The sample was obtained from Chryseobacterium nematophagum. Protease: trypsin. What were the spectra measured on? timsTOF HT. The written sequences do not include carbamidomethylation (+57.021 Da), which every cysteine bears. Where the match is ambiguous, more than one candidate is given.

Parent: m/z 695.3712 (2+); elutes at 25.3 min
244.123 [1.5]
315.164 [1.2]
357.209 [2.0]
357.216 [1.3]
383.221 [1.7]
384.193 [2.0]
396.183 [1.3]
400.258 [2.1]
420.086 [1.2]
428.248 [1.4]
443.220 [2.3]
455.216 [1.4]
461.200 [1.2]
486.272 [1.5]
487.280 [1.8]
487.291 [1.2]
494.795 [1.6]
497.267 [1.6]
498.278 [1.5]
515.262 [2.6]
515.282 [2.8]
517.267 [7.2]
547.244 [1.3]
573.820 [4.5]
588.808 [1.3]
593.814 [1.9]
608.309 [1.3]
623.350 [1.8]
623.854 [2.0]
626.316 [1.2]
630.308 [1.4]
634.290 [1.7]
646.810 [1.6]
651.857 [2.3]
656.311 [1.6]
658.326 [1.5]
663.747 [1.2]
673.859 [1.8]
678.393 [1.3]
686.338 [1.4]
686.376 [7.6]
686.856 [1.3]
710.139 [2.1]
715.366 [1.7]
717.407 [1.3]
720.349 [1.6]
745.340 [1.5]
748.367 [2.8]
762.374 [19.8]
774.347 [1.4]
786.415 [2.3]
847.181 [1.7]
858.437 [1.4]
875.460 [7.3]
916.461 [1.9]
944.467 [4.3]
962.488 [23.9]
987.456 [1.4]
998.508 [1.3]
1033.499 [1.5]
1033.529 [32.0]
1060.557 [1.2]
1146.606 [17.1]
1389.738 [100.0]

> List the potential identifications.
SGVIASISNEERK
Reliability: high, 99%
Other candidates: none

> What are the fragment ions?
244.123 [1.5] none
315.164 [1.2] none
357.209 [2.0] none
357.216 [1.3] b4
383.221 [1.7] none
384.193 [2.0] none
396.183 [1.3] none
400.258 [2.1] a5
420.086 [1.2] none
428.248 [1.4] b5
443.220 [2.3] none
455.216 [1.4] none
461.200 [1.2] none
486.272 [1.5] none
487.280 [1.8] none
487.291 [1.2] a6
494.795 [1.6] none
497.267 [1.6] b6-H2O
498.278 [1.5] none
515.262 [2.6] none
515.282 [2.8] b6
517.267 [7.2] y9++
547.244 [1.3] none
573.820 [4.5] y10++
588.808 [1.3] none
593.814 [1.9] none
608.309 [1.3] none
623.350 [1.8] y11++
623.854 [2.0] y11++ M+1
626.316 [1.2] none
630.308 [1.4] none
634.290 [1.7] none
646.810 [1.6] none
651.857 [2.3] y12++
656.311 [1.6] none
658.326 [1.5] y5-NH3
663.747 [1.2] none
673.859 [1.8] none
678.393 [1.3] none
686.338 [1.4] none
686.376 [7.6] precursor-H2O++
686.856 [1.3] precursor-NH3++
710.139 [2.1] none
715.366 [1.7] none
717.407 [1.3] none
720.349 [1.6] none
745.340 [1.5] y6-NH3
748.367 [2.8] none
762.374 [19.8] y6
774.347 [1.4] none
786.415 [2.3] none
847.181 [1.7] none
858.437 [1.4] y7-NH3
875.460 [7.3] y7
916.461 [1.9] none
944.467 [4.3] y8-H2O
962.488 [23.9] y8
987.456 [1.4] none
998.508 [1.3] none
1033.499 [1.5] none
1033.529 [32.0] y9
1060.557 [1.2] none
1146.606 [17.1] y10
1389.738 [100.0] precursor

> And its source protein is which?
GMP synthase [glutamine-hydrolyzing] (guaA, A0A3M7LCH9), residues 147 to 159.

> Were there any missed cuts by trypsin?
1: after R12.

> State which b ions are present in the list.
b4, b5 and b6.

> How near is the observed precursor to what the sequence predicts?
The m/z should be 695.3703 in theory, so the error is +1.4 ppm.